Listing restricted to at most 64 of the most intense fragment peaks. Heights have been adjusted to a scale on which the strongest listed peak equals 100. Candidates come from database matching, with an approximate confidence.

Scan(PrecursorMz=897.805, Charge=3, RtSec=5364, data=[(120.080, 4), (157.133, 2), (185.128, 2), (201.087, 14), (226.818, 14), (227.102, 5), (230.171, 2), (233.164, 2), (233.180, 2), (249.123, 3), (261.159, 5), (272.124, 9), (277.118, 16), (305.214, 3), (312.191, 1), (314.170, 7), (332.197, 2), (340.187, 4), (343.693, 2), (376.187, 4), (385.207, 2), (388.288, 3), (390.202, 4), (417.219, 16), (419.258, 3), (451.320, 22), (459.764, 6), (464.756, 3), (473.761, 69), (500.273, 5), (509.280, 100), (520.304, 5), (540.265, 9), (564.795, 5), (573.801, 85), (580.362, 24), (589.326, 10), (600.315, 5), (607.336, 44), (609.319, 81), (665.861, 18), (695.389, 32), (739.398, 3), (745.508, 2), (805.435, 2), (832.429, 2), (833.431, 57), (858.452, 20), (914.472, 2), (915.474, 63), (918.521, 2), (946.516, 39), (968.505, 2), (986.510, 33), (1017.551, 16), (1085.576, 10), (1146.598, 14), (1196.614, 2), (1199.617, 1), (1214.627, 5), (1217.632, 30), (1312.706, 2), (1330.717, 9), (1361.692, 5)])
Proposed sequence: [+304.2071]-NTSPEIAEAIFEVAGYDEK[+304.2071]
Chance of being right: 99%
Modified residues: a TMTpro tag on the N-terminus and a TMTpro tag on K19 | Chemical formula: C108[13C]14H189N23[15N]4O40 | Cleavages seen: 17 of 18 | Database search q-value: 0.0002 | Observed mass: 2690.393 Da
Annotation:
915.47 → y5
833.43 → b5
607.34 → b3
946.52 → b6
986.51 → y6
695.39 → y3
1217.63 → b9
580.36 → y2
451.32 → y1
858.45 → y4
277.12 → internal FE
1017.55 → b7
1146.60 → b8
201.09 → internal AE
589.33 → b3-H2O
1085.58 → y7
1330.72 → b10
540.27 → internal PEIAE
272.12 → internal AEA
314.17 → internal EIA
227.10 → internal PE
261.16 → internal IF
1361.69 → y9
1214.63 → y8
520.30 → b2
340.19 → internal PEI
120.08 → immonium F
390.20 → internal IFE
376.19 → internal FEV
305.21 → intact tag
419.26 → b1
249.12 → internal FE-CO
918.52 → a6
233.16 → internal IF-CO
185.13 → internal IA
385.21 → internal IAEA
968.51 → y6-H2O
1196.61 → y8-H2O
157.13 → internal IA-CO
805.44 → a5
332.20 → internal AIF
1312.71 → b10-H2O
1199.62 → b9-H2O

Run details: The peptides come from proteins digested with trypsin. Measurements were performed with Orbitrap Fusion Lumos as the instrument.